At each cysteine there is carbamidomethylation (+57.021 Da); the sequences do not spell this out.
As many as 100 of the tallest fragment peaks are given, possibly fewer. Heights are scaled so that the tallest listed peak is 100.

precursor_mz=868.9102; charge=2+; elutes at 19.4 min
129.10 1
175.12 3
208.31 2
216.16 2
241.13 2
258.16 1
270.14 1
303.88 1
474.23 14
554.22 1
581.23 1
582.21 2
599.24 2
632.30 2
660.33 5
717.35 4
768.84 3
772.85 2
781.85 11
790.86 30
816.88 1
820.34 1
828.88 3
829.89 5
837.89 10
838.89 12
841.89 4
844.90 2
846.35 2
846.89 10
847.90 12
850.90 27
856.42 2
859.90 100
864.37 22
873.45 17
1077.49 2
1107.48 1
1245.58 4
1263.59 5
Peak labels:
* 175.12 = y1
* 241.13 = b2-NH3
* 258.16 = b2
* 474.23 = b4
* 632.30 = y11++
* 660.33 = y5
* 772.85 = b14-H2O++
* 781.85 = b14++
* 846.35 = b8-H2O
* 856.42 = y7-NH3
* 859.90 = precursor-H2O++
* 864.37 = b8
* 873.45 = y7
* 1077.49 = b10
* 1245.58 = b12
* 1263.59 = y11
Hits:
* TRTDSTSDGRPAWMR [90%]
Mods: none
Formula: C70H113N25O25S
Error: -0.1 ppm
Backbone bonds with an ion: 6 of 14
Protein match: Cytoplasmic dynein 1 heavy chain 1 (DYNC1H1, Q14204)
Position in protein: 4364-4378
Protein's organism: Homo sapiens
Measured neutral mass: 1735.806 Da

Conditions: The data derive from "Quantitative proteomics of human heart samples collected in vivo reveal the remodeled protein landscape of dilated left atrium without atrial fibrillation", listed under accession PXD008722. The sample originates from Homo sapiens. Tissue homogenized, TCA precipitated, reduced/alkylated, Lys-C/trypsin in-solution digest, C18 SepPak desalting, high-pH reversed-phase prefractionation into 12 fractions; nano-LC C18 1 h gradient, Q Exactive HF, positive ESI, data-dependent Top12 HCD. Sample details: material: right atrium biopsy; clinical group: mitral valve regurgitation; fraction: 1. Protease used: trypsin. The experiment used HCD for fragmentation.